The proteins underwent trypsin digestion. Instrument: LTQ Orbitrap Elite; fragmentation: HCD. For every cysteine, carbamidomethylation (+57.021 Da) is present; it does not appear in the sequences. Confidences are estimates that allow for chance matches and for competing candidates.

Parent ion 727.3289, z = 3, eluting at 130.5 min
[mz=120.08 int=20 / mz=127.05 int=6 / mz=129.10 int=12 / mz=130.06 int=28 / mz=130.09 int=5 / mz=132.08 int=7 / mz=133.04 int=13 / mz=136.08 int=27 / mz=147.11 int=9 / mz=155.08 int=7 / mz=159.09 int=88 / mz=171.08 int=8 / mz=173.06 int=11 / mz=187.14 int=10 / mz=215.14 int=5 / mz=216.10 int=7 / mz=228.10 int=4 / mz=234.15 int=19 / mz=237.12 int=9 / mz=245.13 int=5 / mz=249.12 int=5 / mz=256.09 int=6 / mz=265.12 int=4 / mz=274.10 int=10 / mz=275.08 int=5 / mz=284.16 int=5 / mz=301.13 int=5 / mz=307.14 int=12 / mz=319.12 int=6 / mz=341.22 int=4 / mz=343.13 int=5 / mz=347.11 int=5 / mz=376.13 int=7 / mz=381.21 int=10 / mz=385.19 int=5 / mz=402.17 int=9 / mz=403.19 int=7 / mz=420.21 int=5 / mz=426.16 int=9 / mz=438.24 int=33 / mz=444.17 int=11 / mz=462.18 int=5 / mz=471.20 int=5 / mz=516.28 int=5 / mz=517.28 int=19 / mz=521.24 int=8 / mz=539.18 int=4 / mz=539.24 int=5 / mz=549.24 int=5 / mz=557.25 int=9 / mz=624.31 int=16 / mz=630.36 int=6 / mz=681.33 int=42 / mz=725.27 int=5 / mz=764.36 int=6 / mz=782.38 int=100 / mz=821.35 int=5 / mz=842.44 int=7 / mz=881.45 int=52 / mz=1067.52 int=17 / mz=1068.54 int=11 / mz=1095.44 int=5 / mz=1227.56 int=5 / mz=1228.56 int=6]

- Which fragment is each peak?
  147.11: y1 +K, 234.15: y2 +S, 381.21: y3 +F, 438.24: y4 +G, 624.31: y5 +W, 681.33: y6 +G, 782.38: y7 +T, 881.45: y8 +V, 1067.52: y9 +W, 1227.56: y10 +C, 173.06: b2 +GD, 274.10: b3 +T, 462.18: b5 +ST, 129.10: y1-18, 130.09: y1-17, 764.36: y7-18, 256.09: b3-18, 343.13: b4-18, 444.17: b5-18, 557.25: b6-18, 1095.44: b10-18, 187.14: int(TI-28), 215.14: int(TI), 216.10: int(TN), 237.12: int(YT-28), 265.12: int(YT), 301.13: int(GWG), 319.12: int(CW-28), 347.11: int(CW), 376.13: int(TNC), 402.17: int(TGWG), 120.08: Imm-F, 133.04: Imm-C(cam), 136.08: Imm-Y, 159.09: Imm-W, 1228.56: y10 13C

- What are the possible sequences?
  GDTSTIYTNCWVTGWGFSK (confident, 99%)

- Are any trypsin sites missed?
  None present.